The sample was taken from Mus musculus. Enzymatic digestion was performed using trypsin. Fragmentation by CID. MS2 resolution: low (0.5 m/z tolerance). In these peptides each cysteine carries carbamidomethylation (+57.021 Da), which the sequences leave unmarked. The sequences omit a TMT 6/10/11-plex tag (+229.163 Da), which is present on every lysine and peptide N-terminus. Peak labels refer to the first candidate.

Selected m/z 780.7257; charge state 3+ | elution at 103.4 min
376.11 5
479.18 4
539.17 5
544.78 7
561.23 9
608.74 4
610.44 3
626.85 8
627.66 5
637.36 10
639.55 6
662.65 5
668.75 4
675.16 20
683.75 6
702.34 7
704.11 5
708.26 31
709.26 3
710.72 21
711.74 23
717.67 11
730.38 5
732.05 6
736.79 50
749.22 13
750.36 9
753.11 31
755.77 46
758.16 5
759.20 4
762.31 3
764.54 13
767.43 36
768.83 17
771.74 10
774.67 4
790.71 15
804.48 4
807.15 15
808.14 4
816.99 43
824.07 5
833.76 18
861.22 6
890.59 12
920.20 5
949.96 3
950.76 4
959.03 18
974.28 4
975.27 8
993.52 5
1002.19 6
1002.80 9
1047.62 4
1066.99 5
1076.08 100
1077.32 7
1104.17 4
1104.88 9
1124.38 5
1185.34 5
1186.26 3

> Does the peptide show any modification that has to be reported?
No modification to report.

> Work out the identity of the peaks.
561.23,y6
626.85,y12 2+
637.36,b10 2+
708.26,y7
709.26,y7 isotope
710.72,b11 2+
711.74,y14 2+
762.31,y15 2+
767.43,b12 2+
807.15,y8
808.14,y8 isotope
816.99,b13 2+
833.76,y16-NH3 2+ or y16-H2O 2+
890.59,b14 2+
920.20,y9
959.03,b15 2+
975.27,b7
1002.80,b16 2+
1076.08,b17 2+
1104.88,b18 2+
1124.38,y11

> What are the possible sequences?
LADQCTGLQGFLVFHSFGGG
Estimated confidence: 0.99